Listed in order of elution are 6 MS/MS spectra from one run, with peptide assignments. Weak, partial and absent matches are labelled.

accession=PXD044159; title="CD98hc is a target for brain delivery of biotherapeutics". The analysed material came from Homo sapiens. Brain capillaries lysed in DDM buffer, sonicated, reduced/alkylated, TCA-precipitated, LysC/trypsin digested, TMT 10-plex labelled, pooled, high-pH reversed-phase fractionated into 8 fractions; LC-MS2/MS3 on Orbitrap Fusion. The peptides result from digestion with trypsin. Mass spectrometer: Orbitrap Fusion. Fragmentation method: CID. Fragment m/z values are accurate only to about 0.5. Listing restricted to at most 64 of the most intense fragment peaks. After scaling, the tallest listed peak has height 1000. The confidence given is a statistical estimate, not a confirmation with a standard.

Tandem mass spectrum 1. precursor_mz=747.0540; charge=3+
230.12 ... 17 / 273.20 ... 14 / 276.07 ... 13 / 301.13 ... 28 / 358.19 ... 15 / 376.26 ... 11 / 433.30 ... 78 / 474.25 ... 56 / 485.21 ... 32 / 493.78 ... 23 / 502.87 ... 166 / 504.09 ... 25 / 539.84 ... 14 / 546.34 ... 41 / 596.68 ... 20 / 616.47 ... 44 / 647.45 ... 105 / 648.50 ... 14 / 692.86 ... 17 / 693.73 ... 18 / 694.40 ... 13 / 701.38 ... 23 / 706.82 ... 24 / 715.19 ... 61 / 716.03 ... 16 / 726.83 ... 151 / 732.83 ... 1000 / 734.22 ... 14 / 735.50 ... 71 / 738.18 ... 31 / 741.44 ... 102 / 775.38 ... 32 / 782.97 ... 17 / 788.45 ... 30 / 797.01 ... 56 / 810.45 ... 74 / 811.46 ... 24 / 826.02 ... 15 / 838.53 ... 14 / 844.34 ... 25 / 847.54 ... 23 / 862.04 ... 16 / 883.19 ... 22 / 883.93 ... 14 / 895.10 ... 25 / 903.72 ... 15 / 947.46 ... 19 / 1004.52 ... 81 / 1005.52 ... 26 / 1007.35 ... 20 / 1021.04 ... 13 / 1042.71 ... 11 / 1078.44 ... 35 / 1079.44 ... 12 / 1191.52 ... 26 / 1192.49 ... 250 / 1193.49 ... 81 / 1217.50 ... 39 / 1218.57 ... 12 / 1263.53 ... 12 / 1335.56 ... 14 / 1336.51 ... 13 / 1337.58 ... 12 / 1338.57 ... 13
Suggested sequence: [TMT6plex]-EDAANNYAR[Deamidated]GHYTIGK[TMT6plex]
P(correct): 0.90
Peak identities: 433.30 [y2]; 546.34 [y3]; 647.45 [y4]; 810.45 [y5]; 1004.52 [y7]; 502.87 [y7++]; 474.25 [b2]; 844.34 [b6]; 1078.44 [b8]; 715.19 [b11++]; 797.01 [b12++]; 847.54 [b13++]; 1217.50 [b9-H2O]; 895.10 [b14-H2O++]; 741.44 [parent-H2O+++]; 648.50 [y4 isotope]; 811.46 [y5 isotope]; 1005.52 [y7 isotope]; 1079.44 [b8 isotope]

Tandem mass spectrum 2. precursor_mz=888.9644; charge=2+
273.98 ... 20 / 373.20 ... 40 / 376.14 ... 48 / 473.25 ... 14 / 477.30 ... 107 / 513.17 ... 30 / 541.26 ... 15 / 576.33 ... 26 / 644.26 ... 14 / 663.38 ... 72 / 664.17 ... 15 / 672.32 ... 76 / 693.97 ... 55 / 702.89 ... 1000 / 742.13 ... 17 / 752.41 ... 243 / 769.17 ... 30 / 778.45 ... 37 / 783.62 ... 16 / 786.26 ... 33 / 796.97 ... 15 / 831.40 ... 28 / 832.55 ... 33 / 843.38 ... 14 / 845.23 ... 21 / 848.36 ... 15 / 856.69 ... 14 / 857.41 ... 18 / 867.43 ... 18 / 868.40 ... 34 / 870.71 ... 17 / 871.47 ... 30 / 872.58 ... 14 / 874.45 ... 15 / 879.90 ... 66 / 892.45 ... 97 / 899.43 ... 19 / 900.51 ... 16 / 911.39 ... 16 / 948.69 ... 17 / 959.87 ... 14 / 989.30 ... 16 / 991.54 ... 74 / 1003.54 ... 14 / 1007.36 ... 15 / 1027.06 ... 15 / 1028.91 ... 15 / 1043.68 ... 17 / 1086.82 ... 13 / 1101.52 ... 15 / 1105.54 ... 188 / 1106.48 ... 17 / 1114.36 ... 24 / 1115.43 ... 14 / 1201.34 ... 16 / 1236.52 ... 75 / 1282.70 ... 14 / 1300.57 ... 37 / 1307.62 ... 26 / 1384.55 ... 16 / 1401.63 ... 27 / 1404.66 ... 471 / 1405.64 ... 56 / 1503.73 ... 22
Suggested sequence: LC[Carbamidomethyl]VPAMNVNDSVTK[TMT6plex]
P(correct): 0.99
Peak identities: 376.14 [y1]; 477.30 [y2]; 576.33 [y3]; 663.38 [y4]; 778.45 [y5]; 892.45 [y6]; 991.54 [y7]; 1105.54 [y8]; 1236.52 [y9]; 1307.62 [y10]; 1404.66 [y11]; 702.89 [y11++]; 1503.73 [y12]; 752.41 [y12++]; 832.55 [y13++]; 373.20 [b3]; 672.32 [b6]; 786.26 [b7]; 1114.36 [b10]; 1300.57 [b12]; 1401.63 [b13]; 693.97 [y11-H2O++]; 769.17 [b7-NH3]; 868.40 [b8-NH3]; 513.17 [a5]; 879.90 [parent-H2O++]; 1106.48 [y8 isotope]; 1115.43 [b10 isotope]; 1405.64 [y11 isotope]

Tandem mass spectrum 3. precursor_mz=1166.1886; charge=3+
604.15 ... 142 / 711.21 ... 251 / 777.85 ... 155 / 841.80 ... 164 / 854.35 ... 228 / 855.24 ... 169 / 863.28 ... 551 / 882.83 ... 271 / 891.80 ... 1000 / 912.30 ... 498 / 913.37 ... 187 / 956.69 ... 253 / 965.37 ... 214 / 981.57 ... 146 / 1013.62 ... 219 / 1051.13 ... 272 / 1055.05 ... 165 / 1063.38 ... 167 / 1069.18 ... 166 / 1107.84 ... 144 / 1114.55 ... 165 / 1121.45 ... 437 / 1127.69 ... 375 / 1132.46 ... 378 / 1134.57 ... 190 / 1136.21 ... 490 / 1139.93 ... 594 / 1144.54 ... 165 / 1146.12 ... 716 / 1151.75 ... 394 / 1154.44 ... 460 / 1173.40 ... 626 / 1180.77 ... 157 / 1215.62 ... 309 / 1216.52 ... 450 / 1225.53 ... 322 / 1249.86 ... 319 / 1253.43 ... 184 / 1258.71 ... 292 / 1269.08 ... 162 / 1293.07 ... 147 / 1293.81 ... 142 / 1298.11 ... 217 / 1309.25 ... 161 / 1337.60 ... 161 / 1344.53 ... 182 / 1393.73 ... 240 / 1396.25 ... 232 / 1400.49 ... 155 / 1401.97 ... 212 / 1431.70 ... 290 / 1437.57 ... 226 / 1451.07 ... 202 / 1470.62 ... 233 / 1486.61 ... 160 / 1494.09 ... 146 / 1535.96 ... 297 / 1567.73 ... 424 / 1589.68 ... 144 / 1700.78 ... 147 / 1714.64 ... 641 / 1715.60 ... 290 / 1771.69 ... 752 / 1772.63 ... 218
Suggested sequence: [TMT6plex]-GGNFGFGDSRGGGGNFGPGPGSN[Deamidated]FRGGSDGYGSGR selected as M+1
P(correct): 0.70
Lower-ranked matches: [TMT6plex]-GGNFGFGDSRGGGGN[Deamidated]FGPGPGSNFRGGSDGYGSGR selected as M+1 0.05; other 0.25
Peak identities (top candidate): 711.21 [y7]; 912.30 [y10]; 1215.62 [y12]; 863.28 [y18++]; 891.80 [y19++]; 965.37 [y20++]; 1051.13 [y22++]; 1136.21 [y25++]; 1344.53 [y29++]; 981.57 [b8]; 1293.07 [b25++]; 1451.07 [b29++]; 1589.68 [b32++]; 1400.49 [y14-NH3]; 1013.62 [y32+++ or y21-H2O++]; 1107.84 [y24++ or b34+++]; 913.37 [y10 isotope]

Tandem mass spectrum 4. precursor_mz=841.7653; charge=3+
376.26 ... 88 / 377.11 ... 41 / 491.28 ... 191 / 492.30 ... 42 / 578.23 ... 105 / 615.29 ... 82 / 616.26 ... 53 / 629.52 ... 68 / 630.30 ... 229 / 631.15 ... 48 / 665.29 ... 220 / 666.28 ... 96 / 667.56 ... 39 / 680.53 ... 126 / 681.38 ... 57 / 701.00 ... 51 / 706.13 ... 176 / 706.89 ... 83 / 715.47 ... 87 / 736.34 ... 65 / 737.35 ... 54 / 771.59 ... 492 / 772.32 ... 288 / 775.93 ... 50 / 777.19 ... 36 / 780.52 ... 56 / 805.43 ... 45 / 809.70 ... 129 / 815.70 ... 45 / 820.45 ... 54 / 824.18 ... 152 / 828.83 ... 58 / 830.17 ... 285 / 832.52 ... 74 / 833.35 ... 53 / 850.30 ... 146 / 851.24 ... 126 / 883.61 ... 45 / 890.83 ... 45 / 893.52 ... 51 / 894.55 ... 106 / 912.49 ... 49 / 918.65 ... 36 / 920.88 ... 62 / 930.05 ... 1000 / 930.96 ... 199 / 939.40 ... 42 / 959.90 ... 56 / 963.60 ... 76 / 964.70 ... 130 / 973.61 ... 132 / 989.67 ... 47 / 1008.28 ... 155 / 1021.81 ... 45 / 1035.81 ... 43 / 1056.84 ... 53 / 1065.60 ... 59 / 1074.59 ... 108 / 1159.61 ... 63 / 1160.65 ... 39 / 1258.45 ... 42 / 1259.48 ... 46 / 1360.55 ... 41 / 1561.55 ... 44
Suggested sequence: [TMT6plex]-N[Deamidated]M[Oxidation]DPLNDNVTSLLNASSDK[TMT6plex]
P(correct): 0.50
Lower-ranked matches: [TMT6plex]-NM[Oxidation]DPLN[Deamidated]DNVTSLLNASSDK[TMT6plex] 0.25; [TMT6plex]-NMDP[Oxidation]LN[Deamidated]DNVTSLLNASSDK[TMT6plex] 0.10; other 0.15
Too few site-determining ions to place the modification firmly.
Peak identities (top candidate): 376.26 [y1]; 491.28 [y2]; 578.23 [y3]; 665.29 [y4]; 736.34 [y5]; 850.30 [y6]; 963.60 [y7]; 1259.48 [b9]; 630.30 [b9++]; 1360.55 [b10]; 680.53 [b10++]; 894.55 [b14++]; 930.05 [b15++]; 973.61 [b16++]; 1074.59 [b18++]; 715.47 [b11-H2O++]; 771.59 [b12-H2O++]; 920.88 [b15-H2O++]; 964.70 [b16-H2O++]; 1065.60 [b18-H2O++]; 666.28 [y4 isotope]

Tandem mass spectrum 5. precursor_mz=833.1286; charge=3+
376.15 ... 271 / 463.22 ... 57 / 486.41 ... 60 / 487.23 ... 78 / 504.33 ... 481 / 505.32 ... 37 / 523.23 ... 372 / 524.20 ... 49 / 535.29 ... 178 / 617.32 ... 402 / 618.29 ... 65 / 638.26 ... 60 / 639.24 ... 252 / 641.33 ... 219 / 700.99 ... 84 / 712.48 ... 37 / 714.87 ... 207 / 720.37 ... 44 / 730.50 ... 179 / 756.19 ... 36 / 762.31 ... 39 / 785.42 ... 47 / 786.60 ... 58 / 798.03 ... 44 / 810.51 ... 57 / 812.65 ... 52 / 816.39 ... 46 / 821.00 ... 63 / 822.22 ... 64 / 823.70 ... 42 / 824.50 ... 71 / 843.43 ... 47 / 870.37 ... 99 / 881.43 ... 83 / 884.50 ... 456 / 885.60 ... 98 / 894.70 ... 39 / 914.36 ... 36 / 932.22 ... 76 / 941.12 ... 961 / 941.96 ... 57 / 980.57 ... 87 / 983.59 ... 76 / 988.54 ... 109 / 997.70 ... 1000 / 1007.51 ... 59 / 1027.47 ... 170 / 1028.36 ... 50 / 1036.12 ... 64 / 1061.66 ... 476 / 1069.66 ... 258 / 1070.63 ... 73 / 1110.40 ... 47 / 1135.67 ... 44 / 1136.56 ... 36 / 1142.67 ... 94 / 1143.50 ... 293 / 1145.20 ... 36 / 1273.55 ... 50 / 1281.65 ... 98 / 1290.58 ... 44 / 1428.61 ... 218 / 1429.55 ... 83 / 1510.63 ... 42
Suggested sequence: C[Carbamidomethyl]TIQVTHLAQEFPEIIIQK[TMT6plex]
P(correct): 0.90
Peak identities: 376.15 [y1]; 504.33 [y2]; 617.32 [y3]; 730.50 [y4]; 843.43 [y5]; 1069.66 [y7]; 535.29 [y7++]; 1281.65 [b11]; 641.33 [b11++]; 1428.61 [b12]; 714.87 [b12++]; 884.50 [b15++]; 941.12 [b16++]; 997.70 [b17++]; 1061.66 [b18++]; 712.48 [y4-H2O]; 1007.51 [b9-NH3]; 988.54 [b17-H2O++]; 505.32 [y2 isotope]; 618.29 [y3 isotope]; 1070.63 [y7 isotope]; 1429.55 [b12 isotope]

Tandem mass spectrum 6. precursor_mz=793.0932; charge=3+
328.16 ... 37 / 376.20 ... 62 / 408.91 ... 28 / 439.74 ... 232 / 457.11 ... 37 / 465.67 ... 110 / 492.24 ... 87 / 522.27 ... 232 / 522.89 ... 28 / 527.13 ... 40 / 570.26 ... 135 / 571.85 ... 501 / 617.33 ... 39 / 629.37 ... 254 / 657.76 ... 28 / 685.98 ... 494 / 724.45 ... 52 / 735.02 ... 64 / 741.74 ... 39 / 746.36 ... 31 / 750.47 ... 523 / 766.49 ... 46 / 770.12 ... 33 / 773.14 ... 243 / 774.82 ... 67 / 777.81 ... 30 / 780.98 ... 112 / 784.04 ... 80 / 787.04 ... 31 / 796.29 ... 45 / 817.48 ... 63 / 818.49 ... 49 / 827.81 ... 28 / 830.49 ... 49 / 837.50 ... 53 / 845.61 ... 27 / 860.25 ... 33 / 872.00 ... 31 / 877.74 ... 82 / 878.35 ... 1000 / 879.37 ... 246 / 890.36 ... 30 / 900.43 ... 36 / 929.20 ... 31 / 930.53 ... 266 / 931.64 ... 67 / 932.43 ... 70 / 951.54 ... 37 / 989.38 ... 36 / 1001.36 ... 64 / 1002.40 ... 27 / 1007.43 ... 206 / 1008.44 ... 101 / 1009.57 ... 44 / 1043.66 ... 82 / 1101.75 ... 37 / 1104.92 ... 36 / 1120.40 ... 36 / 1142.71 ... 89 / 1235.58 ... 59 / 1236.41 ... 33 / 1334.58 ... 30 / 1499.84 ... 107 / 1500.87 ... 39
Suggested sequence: [TMT6plex]-YVPR[Deamidated]AILVDLEPGTM[Oxidation]DSVR
P(correct): 0.50
Lower-ranked matches: [TMT6plex]-YVPR[Deamidated]AILVDLEP[Oxidation]GTMDSVR 0.40
Too few site-determining ions to place the modification firmly.
Peak identities (top candidate): 878.35 [y8]; 439.74 [y8++]; 1007.43 [y9]; 1120.40 [y10]; 1235.58 [y11]; 1334.58 [y12]; 780.98 [y14++]; 492.24 [b2]; 746.36 [b4]; 817.48 [b5]; 930.53 [b6]; 465.67 [b6++]; 1043.66 [b7]; 522.27 [b7++]; 1142.71 [b8]; 571.85 [b8++]; 629.37 [b9++]; 685.98 [b10++]; 1499.84 [b11]; 750.47 [b11++]; 877.74 [b14++]; 951.54 [b15++]; 989.38 [y9-H2O]; 879.37 [y8 isotope]; 931.64 [b6 isotope]; 1008.44 [y9 isotope]; 1236.41 [y11 isotope]; 1500.87 [b11 isotope]